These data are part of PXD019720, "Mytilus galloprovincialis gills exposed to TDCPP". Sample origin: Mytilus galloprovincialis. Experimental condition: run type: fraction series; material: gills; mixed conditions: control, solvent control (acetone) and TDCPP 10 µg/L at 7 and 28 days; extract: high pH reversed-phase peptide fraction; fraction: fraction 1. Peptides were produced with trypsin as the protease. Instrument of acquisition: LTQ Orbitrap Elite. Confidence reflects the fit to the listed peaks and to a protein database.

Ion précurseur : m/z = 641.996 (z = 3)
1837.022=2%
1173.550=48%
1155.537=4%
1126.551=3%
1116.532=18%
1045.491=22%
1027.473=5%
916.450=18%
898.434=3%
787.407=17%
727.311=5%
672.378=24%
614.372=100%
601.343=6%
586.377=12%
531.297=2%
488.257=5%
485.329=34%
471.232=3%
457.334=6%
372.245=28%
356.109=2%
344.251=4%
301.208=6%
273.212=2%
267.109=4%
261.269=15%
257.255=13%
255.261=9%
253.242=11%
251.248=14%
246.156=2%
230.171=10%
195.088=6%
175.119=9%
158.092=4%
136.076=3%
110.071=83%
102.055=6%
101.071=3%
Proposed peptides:
1) [+229.1629]-AAIEHGAEEDAINQAR (99%)
Mods: a TMT 6/10/11-plex tag on the N-terminus; Elemental formula: C77[13C]4H131N24[15N]O29; Matched intensity: 86%; Observed mass: 1922.966 Da; Residues whose order the peaks leave open: N13-Q14
Fragment assignments: y1 175.119; y2 246.156; y4 488.257; y5 601.343; y6 672.378; y7 787.407; y8 916.450; y9 1045.491; y10 1116.532; y11 1173.550; b1 301.208; b2 372.245; b3 485.329; b4 614.372; y1-NH3 158.092; y4-NH3 471.232; y8-H2O 898.434; y9-H2O 1027.473; y11-H2O 1155.537; a1 273.212; a2 344.251; a3 457.334; a4 586.377; internal HG 195.088; internal EH 267.109; imm Q 101.071; imm E 102.055; imm H 110.071; tag ion 230.171